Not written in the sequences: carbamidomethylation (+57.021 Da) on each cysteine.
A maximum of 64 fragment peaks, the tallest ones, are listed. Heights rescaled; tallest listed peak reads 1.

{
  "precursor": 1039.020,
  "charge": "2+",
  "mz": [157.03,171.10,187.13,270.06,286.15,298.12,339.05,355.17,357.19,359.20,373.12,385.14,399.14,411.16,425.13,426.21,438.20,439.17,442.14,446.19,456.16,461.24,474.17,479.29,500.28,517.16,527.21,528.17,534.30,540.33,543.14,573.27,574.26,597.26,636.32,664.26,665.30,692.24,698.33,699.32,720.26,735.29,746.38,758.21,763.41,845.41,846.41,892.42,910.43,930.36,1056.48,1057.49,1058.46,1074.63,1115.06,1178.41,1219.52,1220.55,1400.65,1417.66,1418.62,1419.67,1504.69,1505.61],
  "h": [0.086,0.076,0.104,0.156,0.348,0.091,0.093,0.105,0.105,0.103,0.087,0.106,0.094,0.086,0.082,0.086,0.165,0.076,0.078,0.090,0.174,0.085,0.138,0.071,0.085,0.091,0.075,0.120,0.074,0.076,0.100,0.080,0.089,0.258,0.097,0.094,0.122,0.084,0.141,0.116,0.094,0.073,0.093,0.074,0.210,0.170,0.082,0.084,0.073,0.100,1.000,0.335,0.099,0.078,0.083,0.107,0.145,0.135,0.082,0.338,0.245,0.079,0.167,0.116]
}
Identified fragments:
ion	m/z
y9	1056.48
y12	1417.66
y9 isotope	1057.49
y5	597.26
y12 isotope	1418.62
b5-H2O	456.16
y7	845.41
y13	1504.69
b3-H2O	270.06
y10	1219.52
y6	698.33
b5	474.17
y10 isotope	1220.55
y13 isotope	1505.61
a5	446.19
y7 isotope	846.41
y12-NH3	1400.65
b6	573.27
y4	540.33
b2-H2O	171.10
Match: STVGEVSPTYPNFTGFVFK (99%)
Modifications: none
Molecular formula: C98H141N21O29
Explained intensity: 47%
Bonds covered: 9 of 18
Precursor neutral mass: 2076.025 Da
Residues the ladder does not order: S1-E5, P8-T9, P11-N12, F16-K19

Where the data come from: The sample comes from Trichodesmium erythraeum IMS101. The sample: strain: IMS101. The proteins had been digested by trypsin. Which instrument? Orbitrap Fusion. Fragment masses are of low resolution, good to about 0.5 m/z.